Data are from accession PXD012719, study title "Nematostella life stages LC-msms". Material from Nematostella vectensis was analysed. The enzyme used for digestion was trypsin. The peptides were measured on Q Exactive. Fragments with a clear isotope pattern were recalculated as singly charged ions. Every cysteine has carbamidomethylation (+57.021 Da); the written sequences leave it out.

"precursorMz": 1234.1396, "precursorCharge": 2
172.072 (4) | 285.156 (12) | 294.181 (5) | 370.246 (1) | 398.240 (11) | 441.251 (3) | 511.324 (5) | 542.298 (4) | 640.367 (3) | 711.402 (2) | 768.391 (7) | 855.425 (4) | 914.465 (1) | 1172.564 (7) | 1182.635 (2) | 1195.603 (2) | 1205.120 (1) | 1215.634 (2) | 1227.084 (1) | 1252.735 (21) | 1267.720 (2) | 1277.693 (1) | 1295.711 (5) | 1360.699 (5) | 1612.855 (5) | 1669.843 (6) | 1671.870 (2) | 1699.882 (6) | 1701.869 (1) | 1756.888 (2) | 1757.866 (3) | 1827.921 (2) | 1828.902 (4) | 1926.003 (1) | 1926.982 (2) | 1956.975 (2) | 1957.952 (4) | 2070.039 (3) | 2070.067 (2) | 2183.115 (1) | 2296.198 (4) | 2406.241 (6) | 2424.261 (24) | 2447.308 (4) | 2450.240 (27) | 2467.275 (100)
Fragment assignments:
mz,ion
172.072,b1
285.156,b2
294.181,y2
370.246,a3
398.240,b3
441.251,y3
511.324,b4
542.298,y4
640.367,b5
711.402,b6
768.391,y6
855.425,y7
914.465,y16^2+
1172.564,y10
1182.635,b10
1267.720,a11
1277.693,b11-H2O
1295.711,b11
1612.855,b14
1669.843,y14
1699.882,b15
1756.888,y15
1827.921,y16
1926.003,b17
1956.975,y17
2070.039,y18
2183.115,y19
2296.198,y20
2467.275,precursor
Proposed peptide: [Carbamyl]-QLIIEASPMRLPGYSPETFFK
Estimated confidence: probable, 90%
PTMs: carbamylation on the N-terminus
Chemical formula: C114H175N27O32S
Calculated mass: 2466.2617 Da
Error: +1.2 ppm
Explained intensity: 66%
Bond coverage: 14 of 20
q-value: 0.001
Residues whose order the peaks leave open: P8-R10, P12-Y14, P16-E17, F20-K21